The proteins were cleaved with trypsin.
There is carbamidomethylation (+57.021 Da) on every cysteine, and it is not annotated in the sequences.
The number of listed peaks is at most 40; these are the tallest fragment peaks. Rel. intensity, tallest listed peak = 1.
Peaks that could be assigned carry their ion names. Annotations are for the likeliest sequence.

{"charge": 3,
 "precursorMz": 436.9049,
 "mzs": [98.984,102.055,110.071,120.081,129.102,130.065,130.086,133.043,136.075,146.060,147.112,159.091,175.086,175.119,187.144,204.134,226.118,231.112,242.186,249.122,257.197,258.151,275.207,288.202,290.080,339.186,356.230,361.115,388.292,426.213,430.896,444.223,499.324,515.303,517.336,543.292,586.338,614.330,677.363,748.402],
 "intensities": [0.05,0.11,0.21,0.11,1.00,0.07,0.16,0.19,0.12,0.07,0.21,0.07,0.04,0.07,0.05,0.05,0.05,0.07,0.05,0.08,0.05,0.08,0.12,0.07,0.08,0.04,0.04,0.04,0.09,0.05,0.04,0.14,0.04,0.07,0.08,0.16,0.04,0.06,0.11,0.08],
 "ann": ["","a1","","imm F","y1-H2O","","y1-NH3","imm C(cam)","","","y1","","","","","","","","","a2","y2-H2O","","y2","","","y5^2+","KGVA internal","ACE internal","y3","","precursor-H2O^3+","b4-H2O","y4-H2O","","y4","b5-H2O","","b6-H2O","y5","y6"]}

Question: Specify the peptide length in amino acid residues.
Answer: It contains 11 residues.

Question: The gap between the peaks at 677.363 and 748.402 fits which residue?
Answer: Subtraction gives 71.039, which matches the residue mass of alanine (A) (71.037).

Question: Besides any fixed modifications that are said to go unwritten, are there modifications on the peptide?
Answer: No reportable modification.

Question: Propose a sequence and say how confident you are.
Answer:
1. EFKGVACEIKK 0.99